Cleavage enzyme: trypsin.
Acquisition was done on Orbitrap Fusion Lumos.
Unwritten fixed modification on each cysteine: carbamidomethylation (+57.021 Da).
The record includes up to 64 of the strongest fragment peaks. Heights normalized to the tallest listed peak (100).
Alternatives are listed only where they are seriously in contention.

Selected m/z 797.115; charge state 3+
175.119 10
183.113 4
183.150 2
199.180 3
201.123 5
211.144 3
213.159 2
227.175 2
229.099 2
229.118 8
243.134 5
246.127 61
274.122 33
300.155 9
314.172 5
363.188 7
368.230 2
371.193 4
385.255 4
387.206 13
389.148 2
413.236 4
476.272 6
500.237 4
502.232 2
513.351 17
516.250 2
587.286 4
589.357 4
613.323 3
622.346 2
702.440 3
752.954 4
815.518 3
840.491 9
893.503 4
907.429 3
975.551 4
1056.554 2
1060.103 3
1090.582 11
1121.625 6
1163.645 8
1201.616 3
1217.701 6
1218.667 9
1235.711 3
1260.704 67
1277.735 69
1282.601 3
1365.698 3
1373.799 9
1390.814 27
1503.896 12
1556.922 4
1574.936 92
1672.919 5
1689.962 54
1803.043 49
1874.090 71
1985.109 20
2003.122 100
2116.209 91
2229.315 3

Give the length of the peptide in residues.
Peptide length = 21 residues.

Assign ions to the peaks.
175.119: y1, 385.255: y3, 513.351: y4, 840.491: y7, 1277.735: y11, 1390.814: y12, 1503.896: y13, 1574.936: y14, 1689.962: y15, 1803.043: y16, 1874.090: y17, 2003.122: y18, 2116.209: y19, 2229.315: y20, 274.122: b2, 387.206: b3, 516.250: b4, 587.286: b5, 368.230: y3-NH3, 1163.645: y10-NH3, 1260.704: y11-NH3, 1373.799: y12-NH3, 1556.922: y14-H2O, 1985.109: y18-H2O, 246.127: a2, 183.150: int(LP-CO), 199.180: int(LI-CO), 201.123: int(LD-CO), 211.144: int(LP), 227.175: int(LI), 229.118: int(LD), 243.134: int(IE), 300.155: int(ALD), 314.172: int(IEA), 371.193: int(ALDA), 413.236: int(LDAI)

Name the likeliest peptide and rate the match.
CLIEALDAILPPSRPTEKPLR
P(correct): 99%

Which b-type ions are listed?
b2, b3, b4 and b5.